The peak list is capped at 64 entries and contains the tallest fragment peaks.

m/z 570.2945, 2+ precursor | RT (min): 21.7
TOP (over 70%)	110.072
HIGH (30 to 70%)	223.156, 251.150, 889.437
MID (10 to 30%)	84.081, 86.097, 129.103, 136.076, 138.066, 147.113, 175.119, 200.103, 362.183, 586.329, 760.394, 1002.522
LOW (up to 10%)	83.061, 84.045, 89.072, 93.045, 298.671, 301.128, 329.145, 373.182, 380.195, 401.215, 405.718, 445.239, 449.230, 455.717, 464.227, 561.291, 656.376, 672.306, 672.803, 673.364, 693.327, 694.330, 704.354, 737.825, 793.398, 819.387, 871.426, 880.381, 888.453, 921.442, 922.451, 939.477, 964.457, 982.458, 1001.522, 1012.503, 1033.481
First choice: HLESSPVSQR, very high, 99%
Modified residues: none | Error: +1.2 ppm | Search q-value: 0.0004 | Source protein: RIKEN cDNA 2900026A02 gene (2900026A02Rik, A0A1B0GR85) | Residues: 715-724
Annotated peaks: {"E-H2O immonium": 84.045, "L/I immonium": 86.097, "H immonium": 110.072, "y1": 175.119, "a2": 223.156, "b2": 251.150, "b3-H2O": 362.183, "y3-NH3": 373.182, "b3": 380.195, "precursor-H2O 2+": 561.291, "y5": 586.329, "y6": 673.364, "y7": 760.394, "y8-H2O": 871.426, "y8": 889.437, "y9": 1002.522}

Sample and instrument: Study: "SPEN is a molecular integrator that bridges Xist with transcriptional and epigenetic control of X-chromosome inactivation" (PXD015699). The sample under study is from Mus musculus. Sample conditions: material: nuclear extract; extract: GFP-trap immunoprecipitate. The protease used was trypsin. Mass spectrometer Q Exactive HF-X, fragmentation HCD.